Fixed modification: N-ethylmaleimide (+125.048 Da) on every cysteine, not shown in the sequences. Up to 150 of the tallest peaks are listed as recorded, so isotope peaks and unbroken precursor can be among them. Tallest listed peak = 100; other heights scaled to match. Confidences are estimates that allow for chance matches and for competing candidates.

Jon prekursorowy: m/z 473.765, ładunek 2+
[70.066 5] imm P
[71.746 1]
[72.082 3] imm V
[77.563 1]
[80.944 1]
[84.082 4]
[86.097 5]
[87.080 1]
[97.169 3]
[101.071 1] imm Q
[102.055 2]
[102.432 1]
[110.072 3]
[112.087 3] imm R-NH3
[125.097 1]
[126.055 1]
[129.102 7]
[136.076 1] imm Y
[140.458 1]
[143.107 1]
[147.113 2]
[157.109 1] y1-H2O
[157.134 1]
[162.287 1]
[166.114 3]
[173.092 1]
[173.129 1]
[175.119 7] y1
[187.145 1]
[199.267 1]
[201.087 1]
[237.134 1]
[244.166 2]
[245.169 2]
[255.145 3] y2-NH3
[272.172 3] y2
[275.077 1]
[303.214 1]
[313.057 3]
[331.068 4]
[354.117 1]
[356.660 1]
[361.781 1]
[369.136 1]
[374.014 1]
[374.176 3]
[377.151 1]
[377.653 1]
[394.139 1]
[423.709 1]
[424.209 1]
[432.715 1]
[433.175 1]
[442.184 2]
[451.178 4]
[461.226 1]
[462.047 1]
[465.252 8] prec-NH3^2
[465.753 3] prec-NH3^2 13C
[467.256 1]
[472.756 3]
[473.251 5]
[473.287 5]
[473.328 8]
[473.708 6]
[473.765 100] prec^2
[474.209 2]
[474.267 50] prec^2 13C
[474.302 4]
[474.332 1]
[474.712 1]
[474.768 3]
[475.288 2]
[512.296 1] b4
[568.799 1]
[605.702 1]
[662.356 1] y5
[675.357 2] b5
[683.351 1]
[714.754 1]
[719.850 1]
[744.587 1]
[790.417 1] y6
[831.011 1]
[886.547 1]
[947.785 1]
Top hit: RQQVYPR
Conf.: 98%
PTMs: none | Molecular formula: C41H67N15O11 | Theoretical neutral mass: 945.5144 Da | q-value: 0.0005 | Source protein: Exportin-1 (emb, Q9TVM2) | Protein positions: 391-397 | Protein's organism: Drosophila melanogaster

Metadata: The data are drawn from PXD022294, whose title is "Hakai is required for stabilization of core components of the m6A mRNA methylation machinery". Organism of origin: Drosophila melanogaster. Experimental condition: strain: S2R+; material: cells; genotype: control knockdown (lacZ dsRNA). enzyme=trypsin. Spectra were recorded on Q Exactive Plus using HCD fragmentation.